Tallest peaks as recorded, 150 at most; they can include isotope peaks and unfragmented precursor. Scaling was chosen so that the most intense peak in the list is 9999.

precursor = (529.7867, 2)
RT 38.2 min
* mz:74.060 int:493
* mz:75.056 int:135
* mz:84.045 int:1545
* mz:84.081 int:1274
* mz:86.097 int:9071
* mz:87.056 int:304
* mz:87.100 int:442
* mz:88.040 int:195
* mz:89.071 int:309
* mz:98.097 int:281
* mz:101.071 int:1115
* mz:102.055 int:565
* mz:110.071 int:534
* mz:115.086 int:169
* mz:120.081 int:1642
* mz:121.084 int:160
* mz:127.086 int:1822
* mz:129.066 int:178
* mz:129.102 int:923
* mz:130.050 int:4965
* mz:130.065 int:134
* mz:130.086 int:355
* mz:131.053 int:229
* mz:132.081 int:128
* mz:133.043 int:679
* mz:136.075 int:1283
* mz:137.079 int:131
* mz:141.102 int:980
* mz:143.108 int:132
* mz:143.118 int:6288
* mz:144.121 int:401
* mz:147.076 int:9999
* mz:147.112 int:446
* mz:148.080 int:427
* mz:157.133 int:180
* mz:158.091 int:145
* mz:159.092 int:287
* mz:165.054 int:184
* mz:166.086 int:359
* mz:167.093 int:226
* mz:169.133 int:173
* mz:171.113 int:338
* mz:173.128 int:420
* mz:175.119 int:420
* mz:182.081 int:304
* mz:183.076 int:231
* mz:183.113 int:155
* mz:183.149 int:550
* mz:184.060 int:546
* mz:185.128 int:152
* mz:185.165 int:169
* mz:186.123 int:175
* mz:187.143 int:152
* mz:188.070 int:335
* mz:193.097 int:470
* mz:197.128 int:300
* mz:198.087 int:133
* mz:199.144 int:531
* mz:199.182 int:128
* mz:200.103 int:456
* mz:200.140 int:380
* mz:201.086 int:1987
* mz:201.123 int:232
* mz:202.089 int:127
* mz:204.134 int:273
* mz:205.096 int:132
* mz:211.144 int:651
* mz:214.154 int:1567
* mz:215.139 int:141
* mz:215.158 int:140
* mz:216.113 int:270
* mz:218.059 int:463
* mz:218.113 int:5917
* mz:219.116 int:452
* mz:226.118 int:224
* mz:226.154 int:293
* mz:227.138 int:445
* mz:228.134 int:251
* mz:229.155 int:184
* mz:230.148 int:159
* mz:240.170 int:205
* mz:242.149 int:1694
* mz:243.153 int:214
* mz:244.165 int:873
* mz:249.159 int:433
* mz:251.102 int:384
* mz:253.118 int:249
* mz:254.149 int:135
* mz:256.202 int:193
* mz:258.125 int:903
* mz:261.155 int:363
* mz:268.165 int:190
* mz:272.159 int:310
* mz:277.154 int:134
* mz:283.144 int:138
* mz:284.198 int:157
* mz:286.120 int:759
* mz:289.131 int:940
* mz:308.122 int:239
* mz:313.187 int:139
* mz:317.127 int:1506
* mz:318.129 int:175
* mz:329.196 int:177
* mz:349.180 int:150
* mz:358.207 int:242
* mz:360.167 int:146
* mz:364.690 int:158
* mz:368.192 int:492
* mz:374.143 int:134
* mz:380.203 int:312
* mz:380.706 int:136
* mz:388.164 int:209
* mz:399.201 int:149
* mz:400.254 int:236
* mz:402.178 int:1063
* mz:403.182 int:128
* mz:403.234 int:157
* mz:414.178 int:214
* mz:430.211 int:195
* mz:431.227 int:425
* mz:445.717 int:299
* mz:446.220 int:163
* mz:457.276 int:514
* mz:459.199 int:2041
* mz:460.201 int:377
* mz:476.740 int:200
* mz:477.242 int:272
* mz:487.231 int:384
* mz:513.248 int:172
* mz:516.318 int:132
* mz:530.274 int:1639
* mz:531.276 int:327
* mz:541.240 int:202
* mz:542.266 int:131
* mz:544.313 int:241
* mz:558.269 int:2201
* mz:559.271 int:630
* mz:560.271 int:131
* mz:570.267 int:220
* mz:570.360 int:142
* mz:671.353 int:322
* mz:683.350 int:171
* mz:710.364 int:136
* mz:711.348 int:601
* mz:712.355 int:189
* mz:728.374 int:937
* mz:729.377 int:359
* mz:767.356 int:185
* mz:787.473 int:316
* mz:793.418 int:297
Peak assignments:
147.076  y1
218.113  y2
171.113  b1
242.149  b2
402.178  b3
459.199  b4
558.269  b5
671.353  b6
728.374  b7
129.066  y1-H2O
130.050  y1-NH3
200.103  y2-H2O
201.086  y2-NH3
313.187  y3-H2O
710.364  b7-H2O
143.118  a1
214.154  a2
530.274  a5
157.133  internal IA-CO
185.128  internal IA
218.059  internal C[Carbamidomethyl]G
284.198  internal IGI
317.127  internal C[Carbamidomethyl]GV
388.164  internal AC[Carbamidomethyl]GV
430.211  internal C[Carbamidomethyl]GVI
84.045  immonium Q-NH3
86.097  immonium L/I
101.071  immonium Q
133.043  immonium C(cam)
87.100  immonium L/I isotope
131.053  y1-NH3 isotope
144.121  a1 isotope
148.080  y1 isotope
202.089  y2-NH3 isotope
215.158  a2 isotope
219.116  y2 isotope
243.153  b2 isotope
318.129  internal C[Carbamidomethyl]GV isotope
403.182  b3 isotope
460.201  b4 isotope
531.276  a5 isotope
559.271  b5 isotope
560.271  b5 2nd isotope
729.377  b7 isotope
Match: [Carbamidomethyl]-LAC[Carbamidomethyl]GVIGIAQ
Assignment confidence: probable, 90%
Modified residues: carbamidomethylation on the N-terminus and carbamidomethylation on C3; Formula: C45H79N13O14S; Calculated monoisotopic mass: 1057.5590 Da; Share of listed intensity explained: 63%; Bonds covered: 9 of 9; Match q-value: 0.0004; Neutral mass: 1057.559 Da

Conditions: Enzyme used for proteolysis: trypsin. Fragmentation was done with HCD.